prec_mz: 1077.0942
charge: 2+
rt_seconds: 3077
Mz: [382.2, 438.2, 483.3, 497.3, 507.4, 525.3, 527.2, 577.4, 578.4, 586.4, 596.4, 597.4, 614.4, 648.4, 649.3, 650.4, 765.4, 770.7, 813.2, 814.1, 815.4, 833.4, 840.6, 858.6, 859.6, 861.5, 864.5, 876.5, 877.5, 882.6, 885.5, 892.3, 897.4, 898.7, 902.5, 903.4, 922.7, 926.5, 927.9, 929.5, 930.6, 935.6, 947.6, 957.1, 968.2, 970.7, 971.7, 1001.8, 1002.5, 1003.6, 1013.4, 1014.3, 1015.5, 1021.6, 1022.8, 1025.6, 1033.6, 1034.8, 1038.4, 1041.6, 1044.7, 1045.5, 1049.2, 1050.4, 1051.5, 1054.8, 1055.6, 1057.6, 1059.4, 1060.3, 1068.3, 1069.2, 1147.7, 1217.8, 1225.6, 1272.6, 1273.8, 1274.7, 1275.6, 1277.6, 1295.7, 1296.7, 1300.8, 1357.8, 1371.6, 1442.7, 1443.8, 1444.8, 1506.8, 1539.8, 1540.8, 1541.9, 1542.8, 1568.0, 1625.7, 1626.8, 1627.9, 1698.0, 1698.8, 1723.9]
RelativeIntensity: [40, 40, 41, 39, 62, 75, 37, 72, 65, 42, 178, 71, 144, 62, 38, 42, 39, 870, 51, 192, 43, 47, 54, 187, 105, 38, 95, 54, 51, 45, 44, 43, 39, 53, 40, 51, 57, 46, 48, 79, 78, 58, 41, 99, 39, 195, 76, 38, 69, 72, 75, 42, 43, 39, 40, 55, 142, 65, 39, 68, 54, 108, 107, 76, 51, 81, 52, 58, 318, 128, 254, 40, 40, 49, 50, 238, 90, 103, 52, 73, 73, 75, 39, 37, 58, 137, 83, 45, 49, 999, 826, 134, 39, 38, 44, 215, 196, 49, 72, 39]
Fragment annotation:
m/z 577.4: y5
m/z 648.4: y6 +A
m/z 858.6: y8 +PI
m/z 929.5: y9 +A
m/z 1057.6: y10 +Q
m/z 1217.8: y11 +C[Carbamidomethyl]
m/z 1274.7: y12 +G
m/z 1442.7: y14 +PA
m/z 1539.8: y15 +P
m/z 770.7: y15(2+)
m/z 1626.8: y16 +S
m/z 814.1: y16(2+)
m/z 1698.0: y17 +A
m/z 614.4: b7
m/z 1295.7: b14
m/z 1723.9: b18
m/z 438.2: b5-H2O
m/z 596.4: b7-H2O
m/z 861.5: b10-H2O
m/z 1277.6: b14-H2O
m/z 586.4: a7
m/z 1068.3: precursor-H2O(2+)
m/z 859.6: y8 13C
m/z 1275.6: y12 13C
m/z 1296.7: b14 13C
m/z 1443.8: y14 13C
m/z 1540.8: y15 13C
m/z 1627.9: y16 13C
Peptide: LVATAASPPAGC[Carbamidomethyl]QAPIAFLGLK
Estimated probability: 99%
Mods: carbamidomethylation on C12 | Calculated monoisotopic mass: 2152.1714 Da | Explained intensity: 53% | Bonds covered: 12 of 21 | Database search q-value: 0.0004 | Measured neutral mass: 2152.174 Da

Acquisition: Synthetic tryptic peptide pools, 1 h LC gradient, Orbitrap Fusion Lumos, DDA with HCD, ion trap CID, ETD fragmentation methods. The method of fragmentation was CID. Fragments were measured at unit resolution, so match them within 0.5 m/z. Source: synthetic peptides.